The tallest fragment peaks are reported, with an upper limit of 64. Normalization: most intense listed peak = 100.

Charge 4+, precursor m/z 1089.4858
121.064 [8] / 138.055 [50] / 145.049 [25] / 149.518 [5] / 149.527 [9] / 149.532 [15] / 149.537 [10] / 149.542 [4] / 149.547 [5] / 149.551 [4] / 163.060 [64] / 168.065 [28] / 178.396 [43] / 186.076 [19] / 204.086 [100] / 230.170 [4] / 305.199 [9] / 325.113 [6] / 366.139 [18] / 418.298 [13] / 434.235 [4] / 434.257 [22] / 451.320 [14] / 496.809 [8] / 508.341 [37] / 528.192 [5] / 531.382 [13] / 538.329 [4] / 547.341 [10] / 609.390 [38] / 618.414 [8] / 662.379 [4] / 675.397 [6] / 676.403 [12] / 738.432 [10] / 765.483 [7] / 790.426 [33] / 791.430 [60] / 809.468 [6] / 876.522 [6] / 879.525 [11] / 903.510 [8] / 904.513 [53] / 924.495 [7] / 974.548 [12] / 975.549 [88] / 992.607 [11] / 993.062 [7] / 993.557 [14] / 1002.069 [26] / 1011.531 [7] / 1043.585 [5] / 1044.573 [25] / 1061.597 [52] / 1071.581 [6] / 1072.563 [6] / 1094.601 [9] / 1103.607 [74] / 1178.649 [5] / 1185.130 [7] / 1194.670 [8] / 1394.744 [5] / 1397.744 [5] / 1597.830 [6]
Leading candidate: [+304.2071]-IISFNLSDAETGK[+304.2071] with an N-glycan of about 2351 Da, composition not settled, taking the precursor as the M+1 isotope peak - high, 90%
Fragment matches: 138.055 (HexNAc fragment oxonium) | 168.065 (HexNAc-2H2O oxonium) | 186.076 (HexNAc-H2O oxonium) | 204.086 (HexNAc oxonium) | 305.199 (y3(2+)) | 366.139 (HexHexNAc oxonium) | 418.298 (b1) | 451.320 (y1) | 508.341 (y2) | 528.192 (Hex2HexNAc oxonium) | 531.382 (b2) | 609.390 (y3) | 618.414 (b3) | 738.432 (y4) | 765.483 (b4) | 809.468 (y5) | 879.525 (b5) | 924.495 (y6) | 992.607 (b6) | 1002.069 (Y0(2+)) | 1011.531 (y7) | 1103.607 (Y1(2+)) | 1194.670 (b8) | 1394.744 (b10)

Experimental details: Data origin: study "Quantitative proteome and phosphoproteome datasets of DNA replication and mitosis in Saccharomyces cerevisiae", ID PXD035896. Biological source: Saccharomyces cerevisiae. The study profiles proteome and phosphoproteome changes during S-phase progression and mitotic arrest in budding yeast. Triplicate cultures were synchronized in G1 with alpha factor and released into fresh medium (harvested at 30 and 40 min, early and late S-phase) or into nocodazole (harvested at 90 min, mitotic arrest). Samples were multiplexed with TMT isobaric tags. The sample: strain: W303; material: cells; genotype: wild type; medium: YEPD (yeast extract, peptone, glucose); method: TMT isobaric labelling. The proteins were cleaved with trypsin. Fragmentation: HCD.